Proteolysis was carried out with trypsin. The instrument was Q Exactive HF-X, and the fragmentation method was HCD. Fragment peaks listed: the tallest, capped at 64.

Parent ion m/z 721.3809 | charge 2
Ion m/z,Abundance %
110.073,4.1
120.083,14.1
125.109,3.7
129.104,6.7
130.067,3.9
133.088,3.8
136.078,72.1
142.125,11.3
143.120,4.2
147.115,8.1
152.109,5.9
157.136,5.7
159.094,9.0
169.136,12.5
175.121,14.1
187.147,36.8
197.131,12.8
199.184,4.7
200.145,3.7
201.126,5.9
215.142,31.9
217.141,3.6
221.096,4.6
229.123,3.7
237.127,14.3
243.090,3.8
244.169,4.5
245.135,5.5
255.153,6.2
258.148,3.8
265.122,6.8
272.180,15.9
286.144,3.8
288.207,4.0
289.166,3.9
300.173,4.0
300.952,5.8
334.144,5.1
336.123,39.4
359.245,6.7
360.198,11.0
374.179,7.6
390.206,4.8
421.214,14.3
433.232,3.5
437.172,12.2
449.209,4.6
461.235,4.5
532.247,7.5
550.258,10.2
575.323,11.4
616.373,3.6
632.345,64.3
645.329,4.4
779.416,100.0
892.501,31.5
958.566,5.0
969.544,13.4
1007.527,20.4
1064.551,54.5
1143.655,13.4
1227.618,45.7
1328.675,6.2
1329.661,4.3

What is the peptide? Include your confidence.
- LTYGDIFGSEALR (prob. 99%)

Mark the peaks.
120.08	imm. F
136.08	imm. Y
175.12	y1
187.15	a2
197.13	b2-H2O
201.13	int DI-CO
215.14	b2
221.10	int YG
229.12	int DI
237.13	int TY-CO
265.12	int TY
286.14	int GDI
288.21	y2
336.12	int YGD
359.25	y3
360.20	b3-H2O
437.17	int TYGD
449.21	int YGDI
532.25	b5-H2O
550.26	b5
575.32	y5
632.35	y6
645.33	b6-H2O
779.42	y7
892.50	y8
1007.53	y9
1064.55	y10
1227.62	y11
1328.68	y12
Looks chimeric with: WLGQTLQLINEK [z=2] - y1 147.12, b2 300.17, y3 390.21, y5 616.37, y8 958.57, y10 1143.66